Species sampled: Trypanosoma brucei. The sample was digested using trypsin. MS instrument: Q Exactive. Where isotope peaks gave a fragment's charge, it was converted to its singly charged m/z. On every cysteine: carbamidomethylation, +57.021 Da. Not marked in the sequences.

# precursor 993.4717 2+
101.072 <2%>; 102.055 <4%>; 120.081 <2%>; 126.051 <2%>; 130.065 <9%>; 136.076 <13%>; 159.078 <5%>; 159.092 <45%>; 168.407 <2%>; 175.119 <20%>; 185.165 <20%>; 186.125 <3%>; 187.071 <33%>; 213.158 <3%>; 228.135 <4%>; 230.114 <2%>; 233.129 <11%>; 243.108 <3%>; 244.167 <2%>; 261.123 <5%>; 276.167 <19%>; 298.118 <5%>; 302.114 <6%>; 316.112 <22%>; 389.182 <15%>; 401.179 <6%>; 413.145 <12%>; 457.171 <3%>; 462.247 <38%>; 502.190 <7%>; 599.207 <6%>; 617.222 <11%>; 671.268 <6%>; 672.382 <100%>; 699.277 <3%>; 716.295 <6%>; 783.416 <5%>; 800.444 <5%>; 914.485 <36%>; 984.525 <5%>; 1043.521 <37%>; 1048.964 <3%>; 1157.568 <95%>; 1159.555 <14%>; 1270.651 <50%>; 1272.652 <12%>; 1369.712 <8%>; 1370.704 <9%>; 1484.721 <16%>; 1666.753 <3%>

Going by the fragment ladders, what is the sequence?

Precursor at m/z 993.4717 and 2+, hence neutral mass 1984.929 Da.

y series | from C-terminus | start H2O + H+ (19.018):
y1 175.119: +156.101 = R
y2 276.167: +101.048 = T
y3 462.247: +186.080 = W
y5 672.382: +210.135 = a mass that would fit L/I + P
y6 800.444: +128.062 = Q
y7 914.485: +114.041 = N
y8 1043.521: +129.036 = E
y9 1157.568: +114.047 = N
y10 1270.651: +113.083 = L/I
y11 1369.712: +99.061 = V
y12 1484.721: +115.009 = D
Between the last y ion and the whole peptide (MH+): 501.22 = an open gap

The b-ion series, read from the N-terminus, with a start of 1.007 (one proton):
b(n) 187.071: +186.064 = a mass that would fit W, or A + D, or E + G
b(n) 316.112: +129.041 = E
b(n) 502.190: +186.078 = W
b(n) 617.222: +115.032 = D
b(n) 716.295: +99.073 = V

Sequence with mass gaps: <gap 186.064>EWDVLNENQ<gap 210.135>WTR. Any L could be I.

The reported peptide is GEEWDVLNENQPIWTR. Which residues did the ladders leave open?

- GE: calculated 186.064, observed 186.064
- PI: calculated 210.137, observed 210.135
Peptide mass: 1984.928 Da (calculated).

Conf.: 0.99
Explained peaks: y5 at 672.382 | y9 at 1157.568 | y10 at 1270.651 | imm(W) at 159.092 | y3 at 462.247 | y8 at 1043.521 | y7 at 914.485 | b2 at 187.071 | b3 at 316.112 | int. VL-CO at 185.165 | y1 at 175.119 | y2 at 276.167 | y12 at 1484.721 | b5 at 617.222 | y11+i at 1370.704 | y11 at 1369.712 | b4 at 502.190 | b5-H2O at 599.207 | int. WDV at 401.179 | int. WD at 302.114 | b6 at 716.295 | a2 at 159.078 | y6 at 800.444 | y6-NH3 at 783.416 | int. LN at 228.135 | imm(E) at 102.055 | int. NQ at 243.108 | int. VL at 213.158 | imm(Q) at 101.072